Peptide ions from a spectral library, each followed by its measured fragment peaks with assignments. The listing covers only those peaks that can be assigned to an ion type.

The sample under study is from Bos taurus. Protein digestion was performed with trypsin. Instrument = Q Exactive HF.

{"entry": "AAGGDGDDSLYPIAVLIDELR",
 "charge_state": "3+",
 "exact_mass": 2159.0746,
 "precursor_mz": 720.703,
 "peak_list": [[171.112, 705, "internal-AV"], [175.119, 1079, "y1"], [183.113, 824, "internal-SL-H2O"], [183.149, 3204, "internal-PI-CO"], [201.124, 741, "internal-SL"], [211.145, 900, "internal-PI"], [213.159, 738, "internal-VL"], [282.181, 1962, "internal-PIA"], [288.081, 701, "internal-DGD"], [288.204, 1724, "y2"], [417.245, 1988, "y3"], [532.274, 1845, "y4"], [569.841, 812, "y10++"], [645.355, 4514, "y5"], [758.444, 3293, "y6"], [857.509, 2426, "y7"], [928.546, 5834, "y8"], [1041.617, 1239, "y9"], [1138.681, 10000, "y10"], [1301.741, 1886, "y11"]]}
Match probability: 99%

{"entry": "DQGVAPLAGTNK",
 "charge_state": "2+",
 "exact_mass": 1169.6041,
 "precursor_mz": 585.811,
 "peak_list": [[86.097, 2493, "imm(L/I)"], [88.040, 1460, "a1"], [101.071, 810, "imm(Q)"], [129.066, 1101, "internal-AG"], [129.102, 1841, "y1-H2O"], [147.113, 973, "y1"], [157.097, 633, "internal-GV"], [185.128, 959, "internal-LA"], [216.098, 800, "a2"], [226.082, 2004, "b2-H2O"], [227.066, 2844, "b2-NH3"], [228.133, 1549, "internal-GVA"], [244.092, 9751, "b2"], [261.155, 1021, "y2"], [282.181, 726, "internal-APL"], [283.104, 959, "b3-H2O"], [284.086, 1232, "b3-NH3"], [285.156, 1377, "internal-QGV"], [301.114, 10000, "b3"], [350.703, 684, "y7++"], [362.202, 715, "y3"], [383.158, 784, "b4-NH3"], [400.181, 2236, "b4"], [419.223, 1965, "y4"], [471.216, 913, "b5"], [490.261, 2250, "y5"], [682.390, 585, "y7-H2O"], [683.373, 693, "y7-NH3"], [700.398, 9136, "y7"], [753.424, 839, "y8-H2O"], [771.434, 8589, "y8"], [870.504, 790, "y9"], [927.522, 5186, "y10"]]}
Match probability: 99%

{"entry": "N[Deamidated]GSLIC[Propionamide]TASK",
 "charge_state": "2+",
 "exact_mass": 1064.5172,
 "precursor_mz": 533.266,
 "peak_list": [[74.060, 564, "imm(T)"], [84.081, 2507, "imm(K-NH3)"], [86.097, 10000, "imm(L/I)"], [129.102, 4802, "y1-H2O"], [130.086, 1350, "y1-NH3"], [145.061, 681, "a2"], [147.113, 2230, "y1"], [173.055, 2157, "b2"], [232.092, 548, "a3"], [234.144, 1061, "y2"], [242.076, 2382, "b3-H2O"], [258.145, 627, "internal-GSL"], [260.087, 2781, "b3"], [305.180, 1018, "y3"], [345.175, 1071, "a4"], [347.181, 585, "y6++"], [355.159, 2302, "b4-H2O"], [373.170, 983, "b4"], [406.231, 835, "y4"], [580.276, 5703, "y5"], [693.358, 5103, "y6"], [789.410, 1646, "y7-NH3"], [806.441, 1064, "y7"]]}
Match probability: 99%

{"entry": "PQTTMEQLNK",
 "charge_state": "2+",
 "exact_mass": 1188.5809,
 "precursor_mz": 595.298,
 "peak_list": [[84.045, 603, "imm(E-H2O)"], [84.081, 1716, "imm(K-NH3)"], [86.097, 2455, "imm(L/I)"], [101.071, 965, "imm(Q)"], [129.102, 4958, "y1-H2O"], [130.086, 797, "y1-NH3"], [147.112, 2480, "y1"], [198.124, 2844, "a2"], [212.103, 493, "internal-QT-H2O"], [226.119, 10000, "b2"], [230.112, 459, "internal-QT"], [243.144, 522, "y2-H2O"], [244.129, 942, "y2-NH3"], [261.091, 475, "internal-ME"], [261.156, 2881, "y2"], [309.155, 576, "b3-H2O"], [327.166, 1561, "b3"], [374.238, 1292, "y3"], [428.214, 712, "b4"], [485.273, 611, "y4-NH3"], [502.298, 777, "y4"], [537.764, 1552, "y9-H2O++"], [586.293, 2006, "precursor-H2O++"], [586.790, 3062, "precursor-NH3++"], [631.336, 928, "y5"], [762.375, 1263, "y6"], [816.356, 546, "b7"], [863.430, 2017, "y7"], [964.476, 5806, "y8"], [1075.503, 1293, "y9-NH3"], [1092.531, 914, "y9"]]}
Match probability: 99%